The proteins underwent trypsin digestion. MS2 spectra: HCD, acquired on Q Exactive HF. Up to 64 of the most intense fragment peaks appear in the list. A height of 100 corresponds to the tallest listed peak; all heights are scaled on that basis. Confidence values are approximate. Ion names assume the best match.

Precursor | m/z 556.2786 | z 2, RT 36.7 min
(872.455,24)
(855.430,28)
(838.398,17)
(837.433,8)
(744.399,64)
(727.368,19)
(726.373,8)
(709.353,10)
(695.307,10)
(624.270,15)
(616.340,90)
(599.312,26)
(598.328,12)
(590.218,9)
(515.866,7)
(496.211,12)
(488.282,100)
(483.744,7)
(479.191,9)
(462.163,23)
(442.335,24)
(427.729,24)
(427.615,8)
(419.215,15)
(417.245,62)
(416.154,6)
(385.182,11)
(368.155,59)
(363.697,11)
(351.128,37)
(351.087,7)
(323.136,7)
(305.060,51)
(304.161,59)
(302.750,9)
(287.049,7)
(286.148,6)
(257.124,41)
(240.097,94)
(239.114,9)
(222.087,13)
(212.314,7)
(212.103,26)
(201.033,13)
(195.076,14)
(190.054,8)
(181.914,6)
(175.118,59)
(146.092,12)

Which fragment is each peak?
175.12 (y1), 212.10 (a2), 222.09 (b2-18), 240.10 (b2), 257.12 (internal QQ), 286.15 (y2-18), 304.16 (y2), 351.13 (b3-17), 363.70 (y6-18^2+), 368.16 (b3), 385.18 (internal QQQ), 417.25 (y3), 427.73 (y7-18^2+), 479.19 (b4-17), 488.28 (y4), 496.21 (b4), 598.33 (y5-18), 599.31 (y5-17), 616.34 (y5), 624.27 (b5), 695.31 (b6), 727.37 (y6-17), 744.40 (y6), 855.43 (y7-17), 872.46 (y7)

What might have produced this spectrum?
(-17.03)-QQQQQALER, 99%

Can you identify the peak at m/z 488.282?
m/z 488.282 is y4: the last 4 residues (ALER), charge 1+.

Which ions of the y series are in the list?
y1, y2, y3, y4, y5, y6 and y7.

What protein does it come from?
Translocase of chloroplast 159/132 membrane anchor domain-containing protein (CHLRE_17g707500v5, A0A2K3CPC6), residues 1012 to 1020.